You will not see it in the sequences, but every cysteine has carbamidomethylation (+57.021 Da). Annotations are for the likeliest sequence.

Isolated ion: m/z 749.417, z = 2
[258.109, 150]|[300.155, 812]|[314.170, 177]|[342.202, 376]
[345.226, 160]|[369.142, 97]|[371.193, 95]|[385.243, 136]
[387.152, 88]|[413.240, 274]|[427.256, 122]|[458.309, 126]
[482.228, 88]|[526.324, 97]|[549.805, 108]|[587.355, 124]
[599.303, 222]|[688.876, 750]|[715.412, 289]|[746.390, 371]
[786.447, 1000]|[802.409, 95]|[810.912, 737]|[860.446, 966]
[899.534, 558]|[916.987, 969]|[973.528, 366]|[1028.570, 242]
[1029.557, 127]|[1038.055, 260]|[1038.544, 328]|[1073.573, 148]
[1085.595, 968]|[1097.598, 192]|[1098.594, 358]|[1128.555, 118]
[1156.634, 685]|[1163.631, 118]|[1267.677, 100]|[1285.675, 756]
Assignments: y3 = 345.226, y4 = 458.309, y5 = 587.355, y6 = 715.412, y7 = 786.447, y8 = 899.534, y9 = 1028.570, y10 = 1085.595, y11 = 1156.634, y12 = 1285.675, b3 = 342.202, b4 = 413.240, b6 = 599.303, y12-H2O = 1267.677, a4 = 385.243, internal-QE = 258.109, internal-VEA = 300.155, internal-EIA = 314.170, internal-QEL = 371.193, internal-EAGE = 387.152
Candidates:
- LVEAGEIAQELIGR, high, 99%
Explained intensity: 53%
From protein: Hydroxymethylglutaryl-CoA lyase (MXAN_3753, Q1D5Y8)
Protein positions: 288-301
Taxon: Myxococcus xanthus
Observed mass: 1496.819 Da

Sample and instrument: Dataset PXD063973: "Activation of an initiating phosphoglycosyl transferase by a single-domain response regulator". Organism: Myxococcus xanthus DK 1622. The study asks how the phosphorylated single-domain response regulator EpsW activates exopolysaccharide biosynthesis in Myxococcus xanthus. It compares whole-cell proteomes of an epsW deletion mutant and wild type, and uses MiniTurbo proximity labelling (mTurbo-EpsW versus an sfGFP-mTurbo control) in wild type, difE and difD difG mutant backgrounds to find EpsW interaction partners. The sample: strain: DK1622 background; material: cells. Proteins were subjected to digestion with trypsin. Fragmentation by HCD; spectra measured on Orbitrap Exploris 480.